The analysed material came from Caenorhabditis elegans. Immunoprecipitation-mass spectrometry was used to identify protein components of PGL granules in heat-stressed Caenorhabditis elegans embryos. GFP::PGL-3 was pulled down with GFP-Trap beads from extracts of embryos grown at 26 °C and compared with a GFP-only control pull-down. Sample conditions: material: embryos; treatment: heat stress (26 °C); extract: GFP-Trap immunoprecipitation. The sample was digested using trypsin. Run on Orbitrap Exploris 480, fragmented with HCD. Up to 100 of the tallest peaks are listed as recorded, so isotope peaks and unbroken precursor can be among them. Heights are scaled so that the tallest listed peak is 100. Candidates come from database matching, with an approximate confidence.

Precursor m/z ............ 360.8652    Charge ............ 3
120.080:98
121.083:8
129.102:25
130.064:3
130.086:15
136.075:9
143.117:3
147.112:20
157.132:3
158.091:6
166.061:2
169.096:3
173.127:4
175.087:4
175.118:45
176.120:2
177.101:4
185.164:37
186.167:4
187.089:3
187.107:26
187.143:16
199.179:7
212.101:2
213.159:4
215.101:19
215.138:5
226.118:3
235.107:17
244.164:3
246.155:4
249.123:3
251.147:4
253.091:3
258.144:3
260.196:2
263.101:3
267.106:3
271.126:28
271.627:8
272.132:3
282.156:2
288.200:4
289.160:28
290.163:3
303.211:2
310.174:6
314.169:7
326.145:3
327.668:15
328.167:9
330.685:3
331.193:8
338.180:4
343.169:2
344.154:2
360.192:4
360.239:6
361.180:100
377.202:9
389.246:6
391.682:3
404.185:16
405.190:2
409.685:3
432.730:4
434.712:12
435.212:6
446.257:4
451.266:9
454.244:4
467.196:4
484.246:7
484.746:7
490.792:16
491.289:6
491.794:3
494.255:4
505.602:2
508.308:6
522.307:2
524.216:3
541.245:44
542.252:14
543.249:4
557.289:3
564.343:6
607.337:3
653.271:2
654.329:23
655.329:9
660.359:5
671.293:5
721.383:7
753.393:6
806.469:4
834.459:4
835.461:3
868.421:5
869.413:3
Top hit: LVDVIHDNR - 0.99
Modified residues: none | Elemental formula: C46H77N15O15 | Calculated monoisotopic mass: 1079.5724 Da | Mass error: +1.3 ppm | Explained intensity: 38% | Protein's organism: Caenorhabditis elegans | Observed mass: 1079.574 Da
Peak assignments: y1 at 175.118, y4 at 541.245, a2 at 185.164, y2 at 289.160, y4++ at 271.126, y5 at 654.329, y3 at 404.185, y5++ at 327.668, y4 13C at 542.252, y7++ at 434.712, y6++ at 377.202, y5++ 13C at 328.167, y5 13C at 655.329, y4++ 13C at 271.627, y8++ at 484.246, int. VDV at 314.169, y8++ 13C at 484.746, y7++ 13C at 435.212, y1-NH3 at 158.091, y6 at 753.393, b3-H2O at 310.174, y7 at 868.421, b2 at 213.159, a2 13C at 186.167, y4-NH3 at 524.216, y2 13C at 290.163, y1 13C at 176.120, y3 13C at 405.190